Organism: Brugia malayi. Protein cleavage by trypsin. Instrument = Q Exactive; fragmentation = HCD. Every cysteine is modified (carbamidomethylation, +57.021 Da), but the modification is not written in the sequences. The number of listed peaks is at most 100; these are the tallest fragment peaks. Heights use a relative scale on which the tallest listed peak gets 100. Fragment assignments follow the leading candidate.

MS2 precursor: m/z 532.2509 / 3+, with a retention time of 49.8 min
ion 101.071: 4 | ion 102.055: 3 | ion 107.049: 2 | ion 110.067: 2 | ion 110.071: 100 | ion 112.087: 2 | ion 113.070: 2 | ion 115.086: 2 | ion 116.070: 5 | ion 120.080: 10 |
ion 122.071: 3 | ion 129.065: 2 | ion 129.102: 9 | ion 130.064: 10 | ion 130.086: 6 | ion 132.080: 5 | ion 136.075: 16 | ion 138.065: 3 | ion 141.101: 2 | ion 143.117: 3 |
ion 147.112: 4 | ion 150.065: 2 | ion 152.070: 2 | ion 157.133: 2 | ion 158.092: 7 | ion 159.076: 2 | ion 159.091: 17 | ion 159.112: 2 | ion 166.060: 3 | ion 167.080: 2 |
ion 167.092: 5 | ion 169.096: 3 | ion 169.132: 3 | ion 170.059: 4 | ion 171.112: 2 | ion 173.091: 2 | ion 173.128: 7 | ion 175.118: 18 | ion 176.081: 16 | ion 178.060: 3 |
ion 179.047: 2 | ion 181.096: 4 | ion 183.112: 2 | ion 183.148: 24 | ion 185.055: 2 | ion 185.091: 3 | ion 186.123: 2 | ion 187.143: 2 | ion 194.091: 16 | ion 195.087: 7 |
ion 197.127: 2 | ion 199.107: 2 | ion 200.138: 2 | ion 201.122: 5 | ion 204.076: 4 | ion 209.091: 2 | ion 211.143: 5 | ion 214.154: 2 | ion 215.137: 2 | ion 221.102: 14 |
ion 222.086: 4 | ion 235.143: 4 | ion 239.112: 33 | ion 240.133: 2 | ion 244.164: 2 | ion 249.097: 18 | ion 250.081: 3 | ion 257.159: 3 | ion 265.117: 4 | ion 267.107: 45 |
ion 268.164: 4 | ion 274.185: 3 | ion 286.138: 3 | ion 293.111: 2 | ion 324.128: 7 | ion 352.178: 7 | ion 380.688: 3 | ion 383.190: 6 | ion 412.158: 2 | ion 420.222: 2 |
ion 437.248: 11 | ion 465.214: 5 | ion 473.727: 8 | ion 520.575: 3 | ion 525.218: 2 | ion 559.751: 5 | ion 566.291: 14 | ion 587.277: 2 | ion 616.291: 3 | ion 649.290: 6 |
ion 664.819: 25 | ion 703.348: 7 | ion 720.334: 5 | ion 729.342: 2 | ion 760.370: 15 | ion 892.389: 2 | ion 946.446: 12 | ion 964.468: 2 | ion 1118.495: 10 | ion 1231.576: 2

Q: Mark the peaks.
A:
mz,ion
110.071,H immonium
267.107,b2
239.112,a2
664.819,y11^2+
183.148,int PI-CO
249.097,b2-H2O
175.118,y1
159.091,W immonium
136.075,Y immonium
760.370,y6
566.291,y4
946.446,y7
437.248,y3
1118.495,y9
473.727,y7^2+
158.092,y1-NH3
195.087,int GH
703.348,y5
324.128,int GHE
352.178,y5^2+
383.190,int PIGD
649.290,b6
559.751,y9^2+
211.143,int PI
720.334,y12-H2O^2+
167.092,int GH-CO
465.214,y7-NH3^2+
265.117,int EY-CO
268.164,int PIG
616.291,y10^2+
257.159,y2-NH3
274.185,y2
286.138,int IGD
143.117,int IG-CO
380.688,y6^2+
102.055,E immonium
892.389,b8
1231.576,y10
293.111,int EY
729.342,y12^2+
171.112,int IG
112.087,R-NH3 immonium
420.222,y3-NH3

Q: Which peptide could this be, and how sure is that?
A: HEPIGDWGHEYVR, very high

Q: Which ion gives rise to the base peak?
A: The ion H immonium accounts for m/z 110.071: the immonium ion of histidine.

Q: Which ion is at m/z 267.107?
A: The peak at m/z 267.107 is b2: the first 2 residues (HE), charge 1+.

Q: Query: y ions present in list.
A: y1, y2, y3, y4, y5, y6, y7, y9, y10, y11 and y12.